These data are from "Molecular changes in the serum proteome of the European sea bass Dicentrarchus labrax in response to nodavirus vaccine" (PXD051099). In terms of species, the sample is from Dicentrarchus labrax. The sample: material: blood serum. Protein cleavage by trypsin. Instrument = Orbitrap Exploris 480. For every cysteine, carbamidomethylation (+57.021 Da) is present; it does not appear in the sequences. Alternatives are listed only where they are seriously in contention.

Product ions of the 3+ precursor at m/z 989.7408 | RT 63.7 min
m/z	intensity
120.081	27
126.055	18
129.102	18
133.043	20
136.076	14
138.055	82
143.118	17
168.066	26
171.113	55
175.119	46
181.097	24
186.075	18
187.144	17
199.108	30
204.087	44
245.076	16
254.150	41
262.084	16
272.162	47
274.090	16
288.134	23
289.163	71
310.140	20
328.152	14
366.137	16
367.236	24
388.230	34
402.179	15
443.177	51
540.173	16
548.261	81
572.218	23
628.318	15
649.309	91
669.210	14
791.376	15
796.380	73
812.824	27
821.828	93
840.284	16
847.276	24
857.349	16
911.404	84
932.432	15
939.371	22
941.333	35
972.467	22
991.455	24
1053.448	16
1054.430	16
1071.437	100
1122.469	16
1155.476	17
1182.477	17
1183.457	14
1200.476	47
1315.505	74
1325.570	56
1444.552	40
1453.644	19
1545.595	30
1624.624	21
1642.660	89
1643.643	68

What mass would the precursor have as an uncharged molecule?
Applying (m/z − 1.00728) × 3 yields 2966.201 Da.

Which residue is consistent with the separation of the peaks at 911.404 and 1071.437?
Observed 160.033, residue mass 160.031, matched to cysteine (C) with carbamidomethylation.

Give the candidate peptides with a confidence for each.
1. VATITCYDESNAPTEDECDFTCVNR | almost certain

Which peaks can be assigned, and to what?
120.081 (F immonium), 133.043 (C(cam) immonium), 136.076 (Y immonium), 143.118 (a2), 171.113 (b2), 175.119 (y1), 181.097 (int PT-18), 199.108 (int PT), 245.076 (int DE), 254.150 (b3-18), 262.084 (int TC), 272.162 (b3), 289.163 (y2), 310.140 (int PTE-18), 328.152 (int PTE), 367.236 (b4-18), 388.230 (y3), 443.177 (int PTED), 540.173 (int TCYD), 548.261 (y4), 572.218 (int PTEDE), 628.318 (b6-18), 649.309 (y5), 791.376 (b7-18), 796.380 (y6), 812.824 (y13-18^2), 821.828 (y13^2), 857.349 (y14^2), 911.404 (y7), 1053.448 (b9), 1071.437 (y8), 1122.469 (b10-18), 1182.477 (y9-18), 1183.457 (y9-17), 1200.476 (y9), 1315.505 (y10), 1325.570 (b12), 1444.552 (y11), 1545.595 (y12), 1624.624 (y13-18), 1642.660 (y13)